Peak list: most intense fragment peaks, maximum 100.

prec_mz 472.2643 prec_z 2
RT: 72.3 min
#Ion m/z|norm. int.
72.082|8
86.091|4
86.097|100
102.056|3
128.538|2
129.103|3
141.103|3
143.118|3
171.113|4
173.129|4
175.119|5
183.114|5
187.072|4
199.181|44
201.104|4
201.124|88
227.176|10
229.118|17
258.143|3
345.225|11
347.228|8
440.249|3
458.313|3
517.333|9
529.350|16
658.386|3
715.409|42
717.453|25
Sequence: DLGEALGLR
Certainty: 80%
Runners-up: DIGEALGLR - 15%
Assignments for the first candidate: 86.097 immonium L/I | 102.056 immonium E | 143.118 internal LG-CO | 171.113 internal LG | 175.119 y1 | 187.072 internal GE | 201.124 a2 | 229.118 b2 | 258.143 a3 | 345.225 y3 | 458.313 y4 | 529.350 y5 | 658.386 y6 | 715.409 y7

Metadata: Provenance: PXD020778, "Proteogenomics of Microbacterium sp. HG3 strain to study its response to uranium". This sample is of Microbacterium sp. origin. Experimental condition: strain: HG3. The proteins had been digested by trypsin. MS used: Q Exactive HF.